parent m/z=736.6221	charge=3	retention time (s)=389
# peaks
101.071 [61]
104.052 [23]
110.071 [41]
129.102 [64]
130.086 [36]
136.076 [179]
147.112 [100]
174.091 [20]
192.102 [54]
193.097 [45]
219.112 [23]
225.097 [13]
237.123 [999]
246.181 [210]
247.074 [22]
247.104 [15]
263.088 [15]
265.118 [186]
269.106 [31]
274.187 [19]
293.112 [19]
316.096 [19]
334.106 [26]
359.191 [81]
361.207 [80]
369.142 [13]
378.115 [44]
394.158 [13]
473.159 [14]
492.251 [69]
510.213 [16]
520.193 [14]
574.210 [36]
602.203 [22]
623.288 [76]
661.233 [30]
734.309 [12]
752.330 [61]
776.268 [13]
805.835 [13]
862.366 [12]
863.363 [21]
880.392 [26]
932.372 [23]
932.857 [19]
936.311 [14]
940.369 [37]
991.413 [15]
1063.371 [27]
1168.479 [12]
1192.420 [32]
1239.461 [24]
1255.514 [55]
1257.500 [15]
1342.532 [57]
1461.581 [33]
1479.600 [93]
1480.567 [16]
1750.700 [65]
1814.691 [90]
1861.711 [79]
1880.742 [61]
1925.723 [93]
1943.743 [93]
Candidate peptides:
  TYEGM[Oxidation]MHSSC[Carbamidomethyl]QQEMMDVK: more likely than not
  TYEGMM[Oxidation]HSSC[Carbamidomethyl]QQEMMDVK: less likely
Measured neutral mass: 2206.844 Da
Explained peaks (top candidate):
y1	147.112
y2	246.181
y3	361.207
y4	492.251
y5	623.288
y6	752.330
y7	880.392
y9	1168.479
y10	1255.514
y11	1342.532
y12	1479.600
y15	1814.691
y16	1943.743
b2	265.118
b3	394.158
y1-H2O	129.102
y1-NH3	130.086
y7-NH3	863.363
y8-NH3	991.413
y12-H2O	1461.581
y15-CH4SO	1750.700
y16-H2O	1925.723
b2-H2O	247.104
a2	237.123
HS internal	225.097
MD internal	247.074
MM internal	263.088
MH internal	269.106
YE internal	293.112
EGM[Oxidation]-H2O internal	316.096
EGM[Oxidation] internal	334.106
MMD internal	378.115
GM[Oxidation]MH internal	473.159
imm. Q	101.071
imm. M	104.052
imm. H	110.071
imm. Y	136.076

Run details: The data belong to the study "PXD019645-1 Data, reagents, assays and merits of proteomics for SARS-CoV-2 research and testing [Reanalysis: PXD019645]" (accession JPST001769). Digestion protease: trypsin. The instrument used was Orbitrap Fusion Lumos.